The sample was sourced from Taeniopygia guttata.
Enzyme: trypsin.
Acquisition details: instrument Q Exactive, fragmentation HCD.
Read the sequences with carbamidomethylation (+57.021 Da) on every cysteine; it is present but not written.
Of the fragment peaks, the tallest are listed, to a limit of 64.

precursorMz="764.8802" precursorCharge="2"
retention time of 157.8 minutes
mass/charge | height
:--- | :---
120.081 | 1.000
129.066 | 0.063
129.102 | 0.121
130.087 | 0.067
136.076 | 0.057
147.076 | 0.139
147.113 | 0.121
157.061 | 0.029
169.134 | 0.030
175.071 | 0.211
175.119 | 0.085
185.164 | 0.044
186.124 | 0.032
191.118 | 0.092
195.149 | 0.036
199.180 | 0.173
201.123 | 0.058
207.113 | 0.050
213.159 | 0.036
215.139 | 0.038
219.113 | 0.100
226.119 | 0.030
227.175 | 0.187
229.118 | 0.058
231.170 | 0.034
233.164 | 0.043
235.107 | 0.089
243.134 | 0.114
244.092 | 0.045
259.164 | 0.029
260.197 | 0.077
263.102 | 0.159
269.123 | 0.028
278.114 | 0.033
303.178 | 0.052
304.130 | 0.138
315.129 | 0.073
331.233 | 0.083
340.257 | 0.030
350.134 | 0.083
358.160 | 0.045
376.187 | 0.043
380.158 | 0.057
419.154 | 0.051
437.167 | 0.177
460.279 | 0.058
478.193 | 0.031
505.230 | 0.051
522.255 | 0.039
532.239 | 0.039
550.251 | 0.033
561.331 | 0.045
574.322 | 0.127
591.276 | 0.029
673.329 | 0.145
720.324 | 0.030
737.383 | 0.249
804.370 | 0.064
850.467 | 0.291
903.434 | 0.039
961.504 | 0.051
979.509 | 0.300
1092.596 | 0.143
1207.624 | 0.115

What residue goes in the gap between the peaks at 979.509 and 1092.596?
Observed difference: 113.087. Matching residue: leucine or isoleucine (L/I). Residue mass: 113.084.

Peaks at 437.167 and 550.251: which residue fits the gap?
Observed difference: 113.084. Matching residue: leucine or isoleucine (L/I). Residue mass: 113.084.

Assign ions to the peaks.
120.081: immonium F; 979.509: y8; 850.467: y7; 737.383: y6; 175.071: b2; 437.167: b4; 263.102: int. FD; 1092.596: y9; 147.076: a2; 304.130: b3-H2O; 574.322: y5; 147.113: y1; 129.102: y1-H2O; 1207.624: y10; 243.134: int. LE; 235.107: int. SF; 350.134: int. SFD; 331.233: y3; 260.197: y2; 315.129: int. NEA; 130.087: y1-NH3; 201.123: int. DL-CO; 229.118: int. DL; 460.279: y4; 136.076: immonium Y; 419.154: b4-H2O; 961.504: y8-H2O; 505.230: int. FDLE; 207.113: int. SF-CO; 358.160: int. DLE; 244.092: int. NE; 376.187: int. FDL; 532.239: b5-H2O; 522.255: a5; 215.139: int. LE-CO; 278.114: int. YN; 550.251: b5; 478.193: int. YNEA; 157.061: b2-H2O

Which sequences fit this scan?
SSFDLELYNEALK, confident

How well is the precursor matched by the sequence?
The theoretical m/z is 764.8801, which gives an error of +0.1 ppm.